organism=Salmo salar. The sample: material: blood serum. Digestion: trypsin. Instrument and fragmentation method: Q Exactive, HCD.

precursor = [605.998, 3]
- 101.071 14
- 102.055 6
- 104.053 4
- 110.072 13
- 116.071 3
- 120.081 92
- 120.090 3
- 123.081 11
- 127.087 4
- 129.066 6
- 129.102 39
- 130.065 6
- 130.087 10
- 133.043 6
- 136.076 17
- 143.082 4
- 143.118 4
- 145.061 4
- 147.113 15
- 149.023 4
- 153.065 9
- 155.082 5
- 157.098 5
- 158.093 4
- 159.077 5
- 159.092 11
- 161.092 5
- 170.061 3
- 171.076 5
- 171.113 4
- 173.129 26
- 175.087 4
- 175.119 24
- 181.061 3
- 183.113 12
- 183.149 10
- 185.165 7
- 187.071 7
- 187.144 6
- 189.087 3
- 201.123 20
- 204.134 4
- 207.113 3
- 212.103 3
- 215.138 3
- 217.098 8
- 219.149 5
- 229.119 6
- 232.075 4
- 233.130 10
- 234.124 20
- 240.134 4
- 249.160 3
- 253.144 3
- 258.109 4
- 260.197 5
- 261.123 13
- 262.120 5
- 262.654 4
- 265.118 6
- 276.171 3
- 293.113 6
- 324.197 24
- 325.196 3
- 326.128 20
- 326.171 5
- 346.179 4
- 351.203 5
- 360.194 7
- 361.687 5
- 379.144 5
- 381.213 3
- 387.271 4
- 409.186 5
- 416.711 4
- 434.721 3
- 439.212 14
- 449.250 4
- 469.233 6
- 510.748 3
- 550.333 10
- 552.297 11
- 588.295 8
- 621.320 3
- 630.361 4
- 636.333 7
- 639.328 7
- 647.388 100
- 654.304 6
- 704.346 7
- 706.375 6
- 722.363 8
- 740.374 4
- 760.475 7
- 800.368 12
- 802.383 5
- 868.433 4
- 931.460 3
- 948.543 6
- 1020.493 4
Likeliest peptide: MH(cam)LLSTQSTIPYVLR
Estimated confidence: 0.55
Close rivals: (cam)-MHLLSTQSTIPYVLR (prob. 0.15)
Interpreted peaks, assuming the first: 101.071: immonium Q, 104.053: immonium M, 110.072: immonium H, 136.076: immonium Y, 158.093: y1-NH3, 175.119: y1, 324.197: y5++, 326.128: b2, 360.194: PYV internal, 361.687: b6-H2O++, 387.271: y3, 434.721: b7++, 439.212: b3, 469.233: b8-H2O++, 550.333: y4, 552.297: b4, 621.320: b5-H2O, 630.361: y5-NH3, 639.328: b5, 647.388: y5, 722.363: b6-H2O, 740.374: b6, 760.475: y6, 868.433: b7, 948.543: y8